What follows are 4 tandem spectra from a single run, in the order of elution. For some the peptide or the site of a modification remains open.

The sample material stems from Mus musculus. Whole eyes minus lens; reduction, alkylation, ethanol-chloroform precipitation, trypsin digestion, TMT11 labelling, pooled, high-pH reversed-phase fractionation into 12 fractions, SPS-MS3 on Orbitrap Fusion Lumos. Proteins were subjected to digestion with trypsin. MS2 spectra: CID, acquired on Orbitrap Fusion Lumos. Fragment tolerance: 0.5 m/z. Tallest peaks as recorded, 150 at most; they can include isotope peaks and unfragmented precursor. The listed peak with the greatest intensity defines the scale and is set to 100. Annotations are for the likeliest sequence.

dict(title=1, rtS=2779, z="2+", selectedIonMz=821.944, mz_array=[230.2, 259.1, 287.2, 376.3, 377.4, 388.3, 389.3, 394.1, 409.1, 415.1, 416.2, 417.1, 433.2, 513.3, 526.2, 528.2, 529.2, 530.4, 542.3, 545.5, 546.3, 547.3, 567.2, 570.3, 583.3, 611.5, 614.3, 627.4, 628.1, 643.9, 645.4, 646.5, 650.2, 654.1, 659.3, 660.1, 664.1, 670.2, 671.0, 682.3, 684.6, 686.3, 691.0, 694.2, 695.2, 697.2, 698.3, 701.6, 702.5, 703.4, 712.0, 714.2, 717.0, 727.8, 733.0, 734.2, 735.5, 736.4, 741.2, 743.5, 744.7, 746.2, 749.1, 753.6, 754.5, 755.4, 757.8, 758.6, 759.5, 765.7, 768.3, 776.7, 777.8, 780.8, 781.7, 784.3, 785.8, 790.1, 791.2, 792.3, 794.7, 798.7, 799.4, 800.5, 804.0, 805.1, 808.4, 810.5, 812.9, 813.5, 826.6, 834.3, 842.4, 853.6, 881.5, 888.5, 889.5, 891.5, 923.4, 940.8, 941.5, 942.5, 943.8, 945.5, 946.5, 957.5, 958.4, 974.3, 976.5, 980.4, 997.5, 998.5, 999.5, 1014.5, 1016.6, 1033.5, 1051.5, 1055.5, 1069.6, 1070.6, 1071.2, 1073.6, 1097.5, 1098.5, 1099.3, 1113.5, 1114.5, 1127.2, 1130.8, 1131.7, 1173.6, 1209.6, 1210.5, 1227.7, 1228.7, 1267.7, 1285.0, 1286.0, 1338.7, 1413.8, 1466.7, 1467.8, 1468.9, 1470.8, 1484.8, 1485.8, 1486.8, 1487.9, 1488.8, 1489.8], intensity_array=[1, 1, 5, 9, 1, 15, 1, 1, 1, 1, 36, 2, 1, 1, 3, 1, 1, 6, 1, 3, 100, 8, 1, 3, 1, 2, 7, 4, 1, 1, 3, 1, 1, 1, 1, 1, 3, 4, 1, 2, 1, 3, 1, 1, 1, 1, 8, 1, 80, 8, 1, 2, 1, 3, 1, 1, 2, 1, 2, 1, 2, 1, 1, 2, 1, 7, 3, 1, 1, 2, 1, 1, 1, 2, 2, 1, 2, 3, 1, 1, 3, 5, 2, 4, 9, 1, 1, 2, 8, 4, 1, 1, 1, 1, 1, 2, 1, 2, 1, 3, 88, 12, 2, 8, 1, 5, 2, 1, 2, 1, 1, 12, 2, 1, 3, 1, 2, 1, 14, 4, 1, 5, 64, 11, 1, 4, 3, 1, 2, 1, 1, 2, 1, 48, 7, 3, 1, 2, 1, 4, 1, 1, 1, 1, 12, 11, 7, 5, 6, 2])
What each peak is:
mz,ion
546.3,y_3
941.5,b_9
702.5,y_5
1097.5,b_11
1227.7,y_12
416.2,b_2
388.3,a_2
1069.6,a_11
998.5,b_10
942.5,b_9 isotope
1098.5,b_11 isotope
376.3,y_1
945.5,y_8
703.4,y_5 isotope
547.3,y_3 isotope
698.3,b_6
614.3,y_12++
755.4,b_7
1228.7,y_12 isotope
287.2,b_1
1073.6,y_10
1113.5,y_11-NH3
800.5,y_6-NH3
645.4,y_4
570.3,b_4
1267.7,b_13
1114.5,y_11-NH3 isotope
1016.6,y_9
1209.6,y_12-H2O
888.5,y_7
799.4,y_6-H2O
417.1,b_2 isotope
946.5,y_8 isotope
889.5,y_7 isotope
377.4,y_1 isotope
646.5,y_4 isotope
Suggested sequence: [TMT6plex]-GEPGGAGADGVP[Oxidation]GK[TMT6plex]
How sure: 75%
Observed mass: 1641.873 Da

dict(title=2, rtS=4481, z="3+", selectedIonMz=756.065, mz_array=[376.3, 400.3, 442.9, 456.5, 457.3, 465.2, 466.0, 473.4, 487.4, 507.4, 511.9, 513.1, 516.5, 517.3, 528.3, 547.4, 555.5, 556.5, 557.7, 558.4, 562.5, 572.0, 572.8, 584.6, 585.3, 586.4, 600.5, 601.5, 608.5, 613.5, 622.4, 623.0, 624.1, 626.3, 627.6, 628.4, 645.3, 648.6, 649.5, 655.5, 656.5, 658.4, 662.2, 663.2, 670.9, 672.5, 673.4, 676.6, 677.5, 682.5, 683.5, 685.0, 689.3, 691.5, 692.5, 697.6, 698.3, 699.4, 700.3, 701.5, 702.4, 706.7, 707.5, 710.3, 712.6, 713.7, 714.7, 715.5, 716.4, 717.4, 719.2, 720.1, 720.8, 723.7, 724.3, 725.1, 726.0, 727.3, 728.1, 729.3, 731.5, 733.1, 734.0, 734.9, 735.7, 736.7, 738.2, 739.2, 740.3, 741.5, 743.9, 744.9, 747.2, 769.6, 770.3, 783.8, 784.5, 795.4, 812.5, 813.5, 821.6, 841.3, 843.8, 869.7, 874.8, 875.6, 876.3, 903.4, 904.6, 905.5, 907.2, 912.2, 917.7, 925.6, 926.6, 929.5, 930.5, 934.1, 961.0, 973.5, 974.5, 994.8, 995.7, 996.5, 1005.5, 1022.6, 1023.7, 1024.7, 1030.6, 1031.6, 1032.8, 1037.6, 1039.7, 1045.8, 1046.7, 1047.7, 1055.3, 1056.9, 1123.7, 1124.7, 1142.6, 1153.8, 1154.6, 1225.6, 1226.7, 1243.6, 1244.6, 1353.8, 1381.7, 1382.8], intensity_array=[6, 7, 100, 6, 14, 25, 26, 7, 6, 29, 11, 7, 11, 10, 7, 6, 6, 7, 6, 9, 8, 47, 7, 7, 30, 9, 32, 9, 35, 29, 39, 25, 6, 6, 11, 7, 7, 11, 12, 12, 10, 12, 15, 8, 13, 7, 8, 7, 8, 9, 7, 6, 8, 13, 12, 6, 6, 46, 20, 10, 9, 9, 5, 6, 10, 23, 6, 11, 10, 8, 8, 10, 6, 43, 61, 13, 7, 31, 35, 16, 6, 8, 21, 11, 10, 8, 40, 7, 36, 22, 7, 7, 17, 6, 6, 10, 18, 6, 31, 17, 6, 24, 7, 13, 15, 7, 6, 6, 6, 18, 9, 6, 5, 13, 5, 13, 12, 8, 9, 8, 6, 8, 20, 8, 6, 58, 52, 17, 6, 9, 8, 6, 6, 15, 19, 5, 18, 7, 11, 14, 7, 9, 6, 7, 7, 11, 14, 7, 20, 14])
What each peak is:
mz,ion
442.9,b_6++
1022.6,y_11
572.0,b_8++
699.4,y_8
622.4,b_9++
727.3,b_11++
812.5,y_9
585.3,y_7
507.4,b_7++
841.3,b_13++
1381.7,y_14
700.3,y_8 isotope
813.5,y_9 isotope
1382.8,y_14 isotope
457.3,y_5
869.7,b_14++
925.6,y_10
691.5,y_14++
670.9,b_10++
511.9,y_11++
1243.6,b_9
1123.7,y_12
586.4,y_7 isotope
562.5,y_12++
1225.6,b_9-H2O
1142.6,b_8
528.3,y_6
400.3,y_4
672.5,b_4
769.6,b_5
487.4,b_2
926.6,y_10 isotope
Suggested sequence: [TMT6plex]-RTGQPDEETPLLNGAGPGAR as its M+1 isotope
How sure: 99%
Backbone bonds with an ion: 14 of 19 | Protein: H(+)/Cl(-) exchange transporter 7 (Clcn7, O70496) | Observed mass: 2265.173 Da (M+1 peak) | Residues the ladder does not order: R1-T2, G3-Q4, P17-R20

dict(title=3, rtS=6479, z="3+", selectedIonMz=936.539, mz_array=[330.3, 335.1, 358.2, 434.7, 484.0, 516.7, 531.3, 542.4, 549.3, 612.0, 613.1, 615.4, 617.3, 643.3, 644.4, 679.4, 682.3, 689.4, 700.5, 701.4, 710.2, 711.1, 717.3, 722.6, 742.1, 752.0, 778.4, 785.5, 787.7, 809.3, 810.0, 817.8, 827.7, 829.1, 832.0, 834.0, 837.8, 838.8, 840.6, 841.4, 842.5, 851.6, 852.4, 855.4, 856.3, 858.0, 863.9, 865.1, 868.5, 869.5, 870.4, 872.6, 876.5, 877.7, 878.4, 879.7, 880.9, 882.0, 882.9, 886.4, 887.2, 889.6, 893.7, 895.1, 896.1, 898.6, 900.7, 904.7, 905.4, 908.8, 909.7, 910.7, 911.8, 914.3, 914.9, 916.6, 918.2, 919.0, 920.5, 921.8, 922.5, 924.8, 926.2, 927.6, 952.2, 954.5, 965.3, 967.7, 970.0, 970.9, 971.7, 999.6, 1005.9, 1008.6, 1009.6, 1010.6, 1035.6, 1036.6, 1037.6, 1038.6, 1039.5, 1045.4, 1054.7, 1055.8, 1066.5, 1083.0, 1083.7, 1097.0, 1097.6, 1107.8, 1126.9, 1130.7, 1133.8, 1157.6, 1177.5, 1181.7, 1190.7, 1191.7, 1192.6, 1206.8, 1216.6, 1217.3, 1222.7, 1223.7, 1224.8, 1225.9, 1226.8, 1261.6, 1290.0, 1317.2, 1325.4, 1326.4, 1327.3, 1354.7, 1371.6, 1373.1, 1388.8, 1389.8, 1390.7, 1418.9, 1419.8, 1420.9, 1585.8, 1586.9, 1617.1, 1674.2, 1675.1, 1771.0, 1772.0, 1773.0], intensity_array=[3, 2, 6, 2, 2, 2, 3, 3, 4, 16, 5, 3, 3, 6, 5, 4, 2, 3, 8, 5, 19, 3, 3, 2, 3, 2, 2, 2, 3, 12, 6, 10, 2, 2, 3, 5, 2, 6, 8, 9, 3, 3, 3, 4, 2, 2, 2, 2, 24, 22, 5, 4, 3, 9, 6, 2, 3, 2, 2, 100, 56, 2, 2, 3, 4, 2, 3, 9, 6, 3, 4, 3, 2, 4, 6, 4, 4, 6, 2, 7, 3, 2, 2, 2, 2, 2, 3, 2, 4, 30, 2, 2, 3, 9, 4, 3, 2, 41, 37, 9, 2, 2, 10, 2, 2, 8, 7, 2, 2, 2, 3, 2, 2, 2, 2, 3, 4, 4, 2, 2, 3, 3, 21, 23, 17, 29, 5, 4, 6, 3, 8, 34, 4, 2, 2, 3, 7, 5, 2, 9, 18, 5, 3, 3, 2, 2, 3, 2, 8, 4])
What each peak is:
mz,ion
886.4,y_16++
1036.6,b_10
868.5,b_8
1222.7,y_10
710.2,y_12++
612.0,y_10++
809.3,y_14++
1054.7,y_8
1418.9,y_12
1008.6,a_10
841.4,b_17++
700.5,b_6
1388.8,b_14
643.3,b_5
358.2,b_2
1389.8,b_14 isotope
701.4,b_6 isotope
1190.7,b_12
1191.7,b_12 isotope
542.4,b_4
330.3,a_2
1771.0,y_16
1055.8,y_8 isotope
Suggested sequence: [TMT6plex]-GAPSTGPAPAPGPTPVPASVPRPAAK[TMT6plex] as its M+1 isotope
How sure: 99%
Backbone bonds with an ion: 11 of 25 | Observed mass: 2806.595 Da (M+1 peak) | Residues the ladder does not order: G1-A2, P3-S4, P7-A8, P9-A10, P11-G12, P13-T14, P15-V16, S19-K26

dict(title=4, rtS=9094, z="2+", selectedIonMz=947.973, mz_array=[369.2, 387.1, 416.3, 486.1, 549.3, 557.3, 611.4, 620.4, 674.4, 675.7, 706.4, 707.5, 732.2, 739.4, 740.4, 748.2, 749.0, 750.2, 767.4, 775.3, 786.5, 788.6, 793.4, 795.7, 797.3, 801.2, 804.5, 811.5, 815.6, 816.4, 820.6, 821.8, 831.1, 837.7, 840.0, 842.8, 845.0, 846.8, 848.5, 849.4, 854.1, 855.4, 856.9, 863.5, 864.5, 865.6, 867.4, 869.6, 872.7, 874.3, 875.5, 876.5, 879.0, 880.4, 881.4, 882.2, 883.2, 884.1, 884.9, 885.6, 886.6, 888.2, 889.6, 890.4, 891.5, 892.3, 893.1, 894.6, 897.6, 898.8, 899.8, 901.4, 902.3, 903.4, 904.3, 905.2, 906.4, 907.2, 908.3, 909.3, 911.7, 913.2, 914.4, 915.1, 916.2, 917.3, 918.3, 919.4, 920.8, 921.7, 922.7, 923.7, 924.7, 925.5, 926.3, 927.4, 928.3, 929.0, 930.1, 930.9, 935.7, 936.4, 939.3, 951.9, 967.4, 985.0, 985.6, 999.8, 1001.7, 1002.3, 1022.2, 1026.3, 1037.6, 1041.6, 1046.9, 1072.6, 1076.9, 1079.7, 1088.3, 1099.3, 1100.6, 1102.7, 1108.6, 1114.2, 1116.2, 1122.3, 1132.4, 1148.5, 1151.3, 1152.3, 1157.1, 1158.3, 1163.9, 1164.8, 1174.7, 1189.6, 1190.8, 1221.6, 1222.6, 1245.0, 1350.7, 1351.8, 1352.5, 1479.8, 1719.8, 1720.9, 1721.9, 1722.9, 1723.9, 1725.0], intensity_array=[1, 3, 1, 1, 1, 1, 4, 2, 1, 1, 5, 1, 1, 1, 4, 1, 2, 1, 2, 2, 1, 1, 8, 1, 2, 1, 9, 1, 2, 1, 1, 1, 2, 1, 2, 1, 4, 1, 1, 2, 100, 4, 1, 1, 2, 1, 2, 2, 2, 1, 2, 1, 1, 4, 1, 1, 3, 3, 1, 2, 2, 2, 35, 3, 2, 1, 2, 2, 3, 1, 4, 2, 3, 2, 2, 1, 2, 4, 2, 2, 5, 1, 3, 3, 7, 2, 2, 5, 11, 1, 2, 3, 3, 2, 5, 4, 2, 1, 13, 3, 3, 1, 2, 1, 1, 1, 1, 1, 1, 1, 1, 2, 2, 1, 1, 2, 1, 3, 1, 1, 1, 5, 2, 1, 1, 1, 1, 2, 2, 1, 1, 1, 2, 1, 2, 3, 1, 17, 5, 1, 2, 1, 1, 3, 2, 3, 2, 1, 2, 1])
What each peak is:
mz,ion
1221.6,b_9
793.4,b_5
706.4,b_4
1222.6,b_9 isotope
1102.7,y_10
1189.6,y_11
1479.8,b_11
1037.6,b_7
1108.6,b_8
1350.7,b_10
1190.8,y_11 isotope
1351.8,b_10 isotope
707.5,b_4 isotope
Suggested sequence: [TMT6plex]-QGQYSPM[Oxidation]AIEEQVAV
How sure: 70%
Not ruled out: [TMT6plex]-QGQYSP[Oxidation]MAIEEQVAV 20%
Protein: ATP synthase F(1) complex subunit alpha, mitochondrial (Atp5f1a, Q03265) | Observed mass: 1893.931 Da